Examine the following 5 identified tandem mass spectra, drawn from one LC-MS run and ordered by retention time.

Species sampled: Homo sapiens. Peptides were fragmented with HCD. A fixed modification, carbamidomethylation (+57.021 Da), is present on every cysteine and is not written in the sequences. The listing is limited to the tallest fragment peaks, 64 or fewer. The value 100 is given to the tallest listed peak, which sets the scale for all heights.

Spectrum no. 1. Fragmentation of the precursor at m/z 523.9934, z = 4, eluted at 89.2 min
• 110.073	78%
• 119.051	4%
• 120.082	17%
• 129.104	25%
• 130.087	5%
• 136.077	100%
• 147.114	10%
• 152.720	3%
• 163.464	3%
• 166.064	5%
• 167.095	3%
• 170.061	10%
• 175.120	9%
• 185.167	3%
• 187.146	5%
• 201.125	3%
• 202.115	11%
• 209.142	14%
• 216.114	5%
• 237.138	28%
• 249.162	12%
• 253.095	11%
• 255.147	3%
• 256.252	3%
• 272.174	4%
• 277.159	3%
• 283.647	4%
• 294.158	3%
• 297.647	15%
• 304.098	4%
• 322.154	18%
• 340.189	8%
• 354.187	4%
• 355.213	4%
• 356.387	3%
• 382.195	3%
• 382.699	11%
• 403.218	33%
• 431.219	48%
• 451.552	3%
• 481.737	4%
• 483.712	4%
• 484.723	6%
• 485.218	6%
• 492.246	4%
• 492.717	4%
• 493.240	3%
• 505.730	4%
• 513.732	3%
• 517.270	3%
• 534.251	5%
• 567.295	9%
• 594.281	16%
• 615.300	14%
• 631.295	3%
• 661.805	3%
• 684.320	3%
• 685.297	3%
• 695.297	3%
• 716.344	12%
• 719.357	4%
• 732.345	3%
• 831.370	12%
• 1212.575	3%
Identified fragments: 110.073 -> immonium H, 136.077 -> immonium Y, 175.120 -> y1+, 202.115 -> y3++, 209.142 -> a2+, 216.114 -> b4++, 237.138 -> b2+, 249.162 -> internal-YL-CO, 253.095 -> internal-HD, 255.147 -> y2-NH3+, 272.174 -> y2+, 277.159 -> internal-YL, 294.158 -> b3+, 297.647 -> b5++, 354.187 -> b6++, 382.699 -> b7++, 403.218 -> y3+, 431.219 -> b4+, 484.723 -> y8++, 513.732 -> b9++, 534.251 -> y9++, 594.281 -> b5+, 615.300 -> y5+, 685.297 -> y12-NH3++, 716.344 -> y6+, 831.370 -> y7+
Sequences that fit: {"HVGHYLGM[+15.9949]DVHDTPDMPR": "99%"}
Formula: C89H133N27O28S2 | Calculated monoisotopic mass: 2091.9255 Da | Precursor error: +9.1 ppm | Explained intensity: 69%

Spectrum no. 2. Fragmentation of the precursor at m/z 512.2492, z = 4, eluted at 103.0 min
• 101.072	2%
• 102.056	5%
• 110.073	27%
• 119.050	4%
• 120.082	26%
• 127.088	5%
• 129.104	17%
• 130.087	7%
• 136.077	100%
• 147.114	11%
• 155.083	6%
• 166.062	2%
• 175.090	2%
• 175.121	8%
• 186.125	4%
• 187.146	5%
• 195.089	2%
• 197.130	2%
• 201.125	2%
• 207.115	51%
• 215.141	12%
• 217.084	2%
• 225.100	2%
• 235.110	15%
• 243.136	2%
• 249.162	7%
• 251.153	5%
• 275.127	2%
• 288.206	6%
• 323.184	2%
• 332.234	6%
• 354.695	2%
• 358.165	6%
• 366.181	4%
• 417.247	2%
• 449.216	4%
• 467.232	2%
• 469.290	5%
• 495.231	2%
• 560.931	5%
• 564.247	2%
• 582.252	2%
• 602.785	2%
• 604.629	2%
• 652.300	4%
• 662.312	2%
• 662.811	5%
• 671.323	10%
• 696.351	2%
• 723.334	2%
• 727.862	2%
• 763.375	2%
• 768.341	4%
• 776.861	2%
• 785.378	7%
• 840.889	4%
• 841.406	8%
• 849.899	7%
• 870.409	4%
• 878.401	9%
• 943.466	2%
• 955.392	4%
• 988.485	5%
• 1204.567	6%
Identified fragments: 101.072 -> immonium Q, 102.056 -> immonium E, 110.073 -> immonium H, 120.082 -> immonium F, 129.104 -> y1-H2O+, 130.087 -> y1-NH3+, 136.077 -> immonium Y, 147.114 -> y1+, 186.125 -> internal-GK, 195.089 -> internal-HG, 207.115 -> a2+, 215.141 -> internal-LE-CO, 217.084 -> internal-SE, 225.100 -> internal-HS, 235.110 -> b2+, 243.136 -> internal-LE, 251.153 -> internal-LH, 323.184 -> internal-HGK, 332.234 -> y3+, 354.695 -> y6-H2O++, 358.165 -> internal-LED, 366.181 -> internal-DLH, 467.232 -> internal-LHSE, 469.290 -> y4+, 602.785 -> y10++, 604.629 -> y15+++, 662.312 -> y11-H2O++, 662.811 -> y11-NH3++, 671.323 -> y11++, 727.862 -> y12++, 776.861 -> y13-NH3++, 785.378 -> y13++, 840.889 -> y14-H2O++, 849.899 -> y14++, 988.485 -> y8+, 1204.567 -> y10+
Sequences that fit: {"AYLEDLHSEFDEQHGKK": "99%"}
Formula: C90H132N24O31 | Calculated monoisotopic mass: 2044.9490 Da | Precursor error: +9.1 ppm | Explained intensity: 77%

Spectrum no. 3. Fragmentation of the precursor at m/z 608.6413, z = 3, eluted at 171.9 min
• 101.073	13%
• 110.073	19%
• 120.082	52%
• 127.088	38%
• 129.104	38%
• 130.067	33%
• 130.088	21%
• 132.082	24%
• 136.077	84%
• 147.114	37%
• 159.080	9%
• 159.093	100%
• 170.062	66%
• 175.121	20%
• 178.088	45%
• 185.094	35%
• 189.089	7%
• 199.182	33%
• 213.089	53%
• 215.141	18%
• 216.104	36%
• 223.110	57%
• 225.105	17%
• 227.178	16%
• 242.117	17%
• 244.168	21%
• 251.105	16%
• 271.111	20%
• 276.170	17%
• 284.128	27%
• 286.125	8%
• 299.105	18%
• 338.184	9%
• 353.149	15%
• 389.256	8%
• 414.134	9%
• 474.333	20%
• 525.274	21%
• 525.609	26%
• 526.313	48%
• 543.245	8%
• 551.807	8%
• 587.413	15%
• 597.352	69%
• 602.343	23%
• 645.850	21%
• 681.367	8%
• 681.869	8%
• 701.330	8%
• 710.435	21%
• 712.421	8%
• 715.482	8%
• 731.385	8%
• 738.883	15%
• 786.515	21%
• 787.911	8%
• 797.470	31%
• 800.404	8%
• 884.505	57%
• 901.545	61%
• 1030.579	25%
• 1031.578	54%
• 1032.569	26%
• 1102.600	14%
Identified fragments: 110.073 -> immonium H, 120.082 -> immonium F, 136.077 -> immonium Y, 175.121 -> y1+, 223.110 -> a2+, 251.105 -> b2+, 276.170 -> y2+, 284.128 -> internal-PDA, 389.256 -> y3+, 525.274 -> y15+++, 525.609 -> y15+++ iso1, 526.313 -> y4+, 543.245 -> internal-PDASTA, 551.807 -> y10++, 597.352 -> y5+, 645.850 -> y12++, 681.367 -> y13++, 681.869 -> y13++ iso1, 710.435 -> y6+, 738.883 -> y14++, 797.470 -> y7+, 884.505 -> y8+, 1031.578 -> y9+, 1102.600 -> y10+
Sequences that fit: {"YSPDASTAFSSIAHITR": "99%"}
Formula: C80H122N22O27 | Calculated monoisotopic mass: 1822.8850 Da | Precursor error: +9.4 ppm | Explained intensity: 42%

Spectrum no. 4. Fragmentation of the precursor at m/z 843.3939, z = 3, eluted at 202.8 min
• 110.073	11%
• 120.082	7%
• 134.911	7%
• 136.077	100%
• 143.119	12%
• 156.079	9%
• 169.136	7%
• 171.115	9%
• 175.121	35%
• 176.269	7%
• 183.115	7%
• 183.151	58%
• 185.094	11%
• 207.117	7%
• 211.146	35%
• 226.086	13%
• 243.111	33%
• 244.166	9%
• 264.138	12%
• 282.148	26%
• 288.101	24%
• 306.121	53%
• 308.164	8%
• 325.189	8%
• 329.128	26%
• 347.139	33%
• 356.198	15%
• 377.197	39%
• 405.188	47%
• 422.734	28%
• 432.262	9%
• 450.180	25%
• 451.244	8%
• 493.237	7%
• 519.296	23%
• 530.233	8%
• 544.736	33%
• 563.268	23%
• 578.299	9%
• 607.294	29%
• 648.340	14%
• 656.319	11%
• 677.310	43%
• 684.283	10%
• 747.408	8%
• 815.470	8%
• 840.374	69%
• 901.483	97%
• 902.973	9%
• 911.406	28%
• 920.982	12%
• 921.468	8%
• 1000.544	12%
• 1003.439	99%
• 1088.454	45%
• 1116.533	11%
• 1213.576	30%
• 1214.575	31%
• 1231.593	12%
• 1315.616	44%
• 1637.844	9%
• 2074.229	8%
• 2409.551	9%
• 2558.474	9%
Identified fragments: 110.073 -> immonium H, 136.077 -> immonium Y, 143.119 -> internal-GL-CO, 171.115 -> internal-GL, 175.121 -> y1+, 183.151 -> internal-PL-CO, 211.146 -> internal-PL, 243.111 -> b5-NH3++, 306.121 -> b3+, 325.189 -> internal-LNP, 377.197 -> a4+, 405.188 -> b4+, 450.180 -> y3+, 544.736 -> b11++, 563.268 -> y4+, 607.294 -> y9++, 656.319 -> b7+, 677.310 -> y5+, 840.374 -> y6+, 1003.439 -> y7+, 1088.454 -> b11+, 1116.533 -> y8+, 1213.576 -> y9+, 1214.575 -> y9+ iso1, 1315.616 -> b13+
Sequences that fit: {"[-17.0265]-QGHVPPGCSQGLNPLYYNLCDR": "99%"}
Formula: C109H162N32O34S2 | Calculated monoisotopic mass: 2527.1373 Da | Precursor error: +8.9 ppm | Explained intensity: 62%

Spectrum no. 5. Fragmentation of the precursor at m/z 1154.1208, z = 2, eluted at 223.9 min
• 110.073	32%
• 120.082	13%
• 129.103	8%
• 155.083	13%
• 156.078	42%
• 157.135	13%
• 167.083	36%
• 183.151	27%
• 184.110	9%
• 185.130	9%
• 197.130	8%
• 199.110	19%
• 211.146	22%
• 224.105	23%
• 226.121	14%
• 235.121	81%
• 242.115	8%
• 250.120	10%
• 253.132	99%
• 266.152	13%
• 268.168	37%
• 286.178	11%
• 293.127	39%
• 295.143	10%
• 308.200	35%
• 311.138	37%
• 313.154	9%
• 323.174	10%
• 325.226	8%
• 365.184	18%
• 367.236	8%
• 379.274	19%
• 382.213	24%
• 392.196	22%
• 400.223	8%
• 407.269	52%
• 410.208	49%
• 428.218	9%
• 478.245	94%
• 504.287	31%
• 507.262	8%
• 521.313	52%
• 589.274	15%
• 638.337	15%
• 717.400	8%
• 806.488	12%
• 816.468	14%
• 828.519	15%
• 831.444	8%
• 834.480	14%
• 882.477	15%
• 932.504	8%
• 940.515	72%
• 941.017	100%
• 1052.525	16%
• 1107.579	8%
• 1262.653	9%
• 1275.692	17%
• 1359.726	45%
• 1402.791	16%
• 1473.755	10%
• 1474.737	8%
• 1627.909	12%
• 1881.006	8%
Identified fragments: 110.073 -> immonium H, 120.082 -> immonium F, 155.083 -> internal-GP, 156.078 -> y1+, 183.151 -> internal-PL-CO, 197.130 -> internal-VP, 199.110 -> internal-PT, 211.146 -> internal-PL, 224.105 -> b3-H2O+, 226.121 -> internal-QP, 235.121 -> y2-H2O+, 242.115 -> b3+, 253.132 -> y2+, 308.200 -> internal-PPL, 311.138 -> b4-H2O+, 323.174 -> internal-PGAP, 400.223 -> a5+, 407.269 -> internal-VPPL, 410.208 -> b5-H2O+, 428.218 -> b5+, 478.245 -> y5+, 507.262 -> b6-H2O+, 521.313 -> internal-PPLVN, 589.274 -> y6-NH3+, 717.400 -> b8-H2O+, 806.488 -> a9+, 816.468 -> b9-H2O+, 834.480 -> b9+, 940.515 -> y18++, 941.017 -> y18++ iso1, 1052.525 -> y10+, 1262.653 -> y12+, 1359.726 -> y13+, 1473.755 -> y14+
Sequences that fit: {"SGPSVPPLVNPPLPTTFQPGAPH": "90%"}
Formula: C107H163N27O30 | Calculated monoisotopic mass: 2306.2059 Da | Precursor error: +9.2 ppm | Explained intensity: 70%